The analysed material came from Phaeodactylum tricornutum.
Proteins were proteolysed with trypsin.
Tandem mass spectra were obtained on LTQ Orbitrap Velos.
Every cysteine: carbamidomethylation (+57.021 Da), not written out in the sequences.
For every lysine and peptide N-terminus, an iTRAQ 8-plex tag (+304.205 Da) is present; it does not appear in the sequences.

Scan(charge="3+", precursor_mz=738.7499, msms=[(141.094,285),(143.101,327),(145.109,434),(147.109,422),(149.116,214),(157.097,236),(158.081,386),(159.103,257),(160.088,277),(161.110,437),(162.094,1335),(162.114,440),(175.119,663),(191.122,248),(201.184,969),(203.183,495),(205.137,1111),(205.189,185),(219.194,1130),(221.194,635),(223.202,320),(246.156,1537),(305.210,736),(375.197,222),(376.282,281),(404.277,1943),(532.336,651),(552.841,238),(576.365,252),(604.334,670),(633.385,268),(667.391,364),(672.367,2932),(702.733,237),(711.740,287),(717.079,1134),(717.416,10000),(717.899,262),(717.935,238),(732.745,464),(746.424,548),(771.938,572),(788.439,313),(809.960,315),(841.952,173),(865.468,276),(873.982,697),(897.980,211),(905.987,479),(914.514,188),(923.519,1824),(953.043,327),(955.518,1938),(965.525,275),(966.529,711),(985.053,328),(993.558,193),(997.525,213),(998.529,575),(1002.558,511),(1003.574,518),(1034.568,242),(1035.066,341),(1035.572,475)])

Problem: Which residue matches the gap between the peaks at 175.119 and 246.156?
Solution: The interval measures 71.037 and matches alanine (A), residue mass 71.037.

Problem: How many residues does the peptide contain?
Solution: 14 amino acid residues.

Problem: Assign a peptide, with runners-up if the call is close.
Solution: VQTM[+15.9949]TTQKPSLEAR (very strong)

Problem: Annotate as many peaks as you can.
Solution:
| m/z | ion |
|---|---|
| 175.12 | y(1) |
| 246.16 | y(2) |
| 375.20 | y(3) |
| 672.37 | y(6) |
| 552.84 | y(7)++ |
| 667.39 | y(9)++ |
| 841.95 | y(12)++ |
| 905.99 | y(13)++ |
| 404.28 | b(1) |
| 532.34 | b(2) |
| 633.39 | b(3) |
| 771.94 | b(8)++ |
| 985.05 | b(12)++ |
| 809.96 | y(12)-CH4SO++ |
| 873.98 | y(13)-CH4SO++ |
| 376.28 | a(1) |
| 717.42 | parent-CH4SO+++ |
| 732.75 | parent-H2O+++ |
| 305.21 | tag ion |

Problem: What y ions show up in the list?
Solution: y1, y2, y3, y6, y7, y9, y12 and y13.

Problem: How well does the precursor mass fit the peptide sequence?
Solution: The deviation from the calculated m/z of 738.7506 is -0.9 ppm.

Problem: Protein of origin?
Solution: Uncharacterized protein (PTTT1_LOCUS32942, A0A8J9T9E1), residues 149 to 162.

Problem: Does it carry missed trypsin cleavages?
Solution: No site was missed.